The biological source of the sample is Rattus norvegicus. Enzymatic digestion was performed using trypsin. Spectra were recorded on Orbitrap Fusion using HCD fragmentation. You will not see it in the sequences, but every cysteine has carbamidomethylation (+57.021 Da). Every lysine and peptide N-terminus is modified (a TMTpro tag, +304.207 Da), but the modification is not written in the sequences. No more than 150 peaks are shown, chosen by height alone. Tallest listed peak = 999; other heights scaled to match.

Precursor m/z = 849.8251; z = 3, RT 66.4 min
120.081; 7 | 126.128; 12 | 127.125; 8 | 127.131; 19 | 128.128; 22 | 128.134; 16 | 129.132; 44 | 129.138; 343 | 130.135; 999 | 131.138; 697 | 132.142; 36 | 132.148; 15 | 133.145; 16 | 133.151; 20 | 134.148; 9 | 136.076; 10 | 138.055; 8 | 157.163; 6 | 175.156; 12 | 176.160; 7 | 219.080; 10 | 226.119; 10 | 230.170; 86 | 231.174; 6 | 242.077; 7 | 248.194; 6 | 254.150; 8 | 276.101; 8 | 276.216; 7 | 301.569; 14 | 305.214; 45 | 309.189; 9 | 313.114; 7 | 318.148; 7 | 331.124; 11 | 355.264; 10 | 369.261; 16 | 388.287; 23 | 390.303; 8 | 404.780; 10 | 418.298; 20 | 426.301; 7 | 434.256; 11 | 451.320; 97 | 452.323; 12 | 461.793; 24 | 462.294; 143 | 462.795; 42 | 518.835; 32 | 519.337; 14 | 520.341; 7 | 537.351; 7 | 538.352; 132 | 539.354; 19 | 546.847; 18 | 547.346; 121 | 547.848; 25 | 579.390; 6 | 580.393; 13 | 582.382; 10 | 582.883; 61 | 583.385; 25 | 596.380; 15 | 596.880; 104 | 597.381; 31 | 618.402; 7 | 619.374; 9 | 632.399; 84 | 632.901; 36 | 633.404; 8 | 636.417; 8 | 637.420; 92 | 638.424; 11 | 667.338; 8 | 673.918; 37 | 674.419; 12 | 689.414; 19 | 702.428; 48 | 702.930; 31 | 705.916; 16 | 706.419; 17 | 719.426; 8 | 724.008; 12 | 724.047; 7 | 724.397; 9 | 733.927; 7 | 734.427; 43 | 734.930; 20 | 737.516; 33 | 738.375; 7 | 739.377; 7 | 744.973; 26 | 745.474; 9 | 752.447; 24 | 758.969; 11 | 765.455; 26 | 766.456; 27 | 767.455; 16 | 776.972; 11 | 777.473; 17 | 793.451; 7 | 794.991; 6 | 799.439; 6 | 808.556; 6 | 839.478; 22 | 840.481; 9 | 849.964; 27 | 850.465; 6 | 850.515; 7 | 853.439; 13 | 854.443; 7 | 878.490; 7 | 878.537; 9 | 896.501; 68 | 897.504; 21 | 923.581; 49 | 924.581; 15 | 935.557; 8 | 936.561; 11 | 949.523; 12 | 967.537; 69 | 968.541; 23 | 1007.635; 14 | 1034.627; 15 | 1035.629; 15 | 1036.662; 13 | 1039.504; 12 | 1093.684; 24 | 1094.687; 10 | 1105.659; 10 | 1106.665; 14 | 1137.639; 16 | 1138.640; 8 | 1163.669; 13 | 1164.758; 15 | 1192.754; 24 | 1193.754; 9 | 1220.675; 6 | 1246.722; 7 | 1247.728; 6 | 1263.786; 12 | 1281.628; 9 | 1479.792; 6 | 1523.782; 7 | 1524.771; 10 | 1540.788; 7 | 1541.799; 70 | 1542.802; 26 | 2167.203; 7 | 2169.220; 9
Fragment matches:
- y1 +K, 451.320
- y2 +S, 538.352
- y3 +V, 637.420
- y4 +D, 752.447
- y5 +S, 839.478
- y6 +G, 896.501
- y7 +A, 967.537
- y9 +GI, 1137.639
- b1 +K, 737.516
- b1^2, 369.261
- b2 +A, 808.556
- b2^2, 404.780
- b3 +D, 923.581
- b3^2, 462.294
- b4 +I, 1036.662
- b4^2, 518.835
- b5 +G, 1093.684
- b5^2, 547.346
- b6 +V, 1192.754
- b6^2, 596.880
- b7 +A, 1263.786
- b7^2, 632.399
- b8^2 +M[Oxidation], 705.916
- b9^2 +G, 734.427
- y2-H2O, 520.341
- y6-H2O, 878.490
- y7-H2O, 949.523
- y10-CH4SO, 1220.675
- a6, 1164.758
- internal-AM[Oxidation], 219.080
- internal-AM[Oxidation]G, 276.101
- internal-VAM[Oxidation], 318.148
- internal-AGSD, 331.124
- tag ion, 305.214
- reporter ion, 126.128
- reporter ion, 127.125
- reporter ion, 127.131
- reporter ion, 128.128
- reporter ion, 128.134
- reporter ion, 129.132
- reporter ion, 129.138
- reporter ion, 130.135
- reporter ion, 131.138
- reporter ion, 132.142
- reporter ion, 132.148
- reporter ion, 133.145
- reporter ion, 133.151
- reporter ion, 134.148
- y1 M+1, 452.323
- b3^2 M+1, 462.795
- b4^2 M+1, 519.337
- y2 M+1, 539.354
- b5^2 M+1, 547.848
- b6^2 M+1, 597.381
- b7^2 M+1, 632.901
- b7^2 M+2, 633.404
- y3 M+1, 638.424
- b8^2 M+1, 706.419
- b9^2 M+1, 734.930
- y5 M+1, 840.481
- y6 M+1, 897.504
- b3 M+1, 924.581
- y7 M+1, 968.541
- b5 M+1, 1094.687
- y9 M+1, 1138.640
- b6 M+1, 1193.754
Best candidate: KADIGVAM[Oxidation]GIAGSDVSK (very high)
Formula: C92[13C]21H194N22[15N]6O34S | Bonds covered: 16 of 16 | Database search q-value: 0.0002 | Source protein: Sodium/potassium-transporting ATPase subunit alpha-3 (Atp1a3, P06687) | Organism: Rattus norvegicus | Order taken from the database: none